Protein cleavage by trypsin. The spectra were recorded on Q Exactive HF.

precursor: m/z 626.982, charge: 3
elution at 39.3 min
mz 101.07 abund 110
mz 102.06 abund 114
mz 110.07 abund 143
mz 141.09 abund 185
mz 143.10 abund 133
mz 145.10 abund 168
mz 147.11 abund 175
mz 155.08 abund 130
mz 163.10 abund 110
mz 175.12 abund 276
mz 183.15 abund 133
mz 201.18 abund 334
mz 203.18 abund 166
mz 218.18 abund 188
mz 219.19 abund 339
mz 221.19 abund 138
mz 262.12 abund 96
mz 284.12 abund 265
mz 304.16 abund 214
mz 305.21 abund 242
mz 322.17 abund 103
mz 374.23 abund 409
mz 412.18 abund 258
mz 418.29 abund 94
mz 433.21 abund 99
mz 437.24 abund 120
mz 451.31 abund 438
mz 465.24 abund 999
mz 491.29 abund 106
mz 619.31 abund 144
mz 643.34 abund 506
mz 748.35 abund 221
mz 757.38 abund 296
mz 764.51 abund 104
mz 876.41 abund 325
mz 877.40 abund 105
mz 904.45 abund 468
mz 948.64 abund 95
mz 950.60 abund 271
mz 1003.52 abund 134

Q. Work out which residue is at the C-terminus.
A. Arginine, i.e. R.

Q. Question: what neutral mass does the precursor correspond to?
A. 1877.924 Da, found by subtracting 1.00728 from the m/z and multiplying the difference by 3.

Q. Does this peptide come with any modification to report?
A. Yes. On the peptide: an iTRAQ 8-plex tag on the N-terminus and carbamidomethylation on C1.

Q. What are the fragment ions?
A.
* 175.12 = y1 +R
* 304.16 = y2 +E
* 433.21 = y3 +E
* 643.34 = y5 +PI
* 322.17 = y5^2
* 757.38 = y6 +N
* 904.45 = y7 +F
* 1003.52 = y8 +V
* 465.24 = b1 +[iTRAQ8plex]-C[Carbamidomethyl]
* 619.31 = b3 +PG
* 748.35 = b4 +E
* 876.41 = b5 +Q
* 437.24 = a1
* 155.08 = int. PG
* 262.12 = int. FN
* 284.12 = int. PGE
* 412.18 = int. PGEQ
* 101.07 = immonium Q
* 102.06 = immonium E

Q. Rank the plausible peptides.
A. [iTRAQ8plex]-C[Carbamidomethyl]PGEQVFNPIEER (99%)

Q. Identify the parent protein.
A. Chitin-binding type-2 domain-containing protein (C7M84_001324, A0A3R7MLF6), residues 216 to 228.

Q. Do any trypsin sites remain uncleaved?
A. No, none.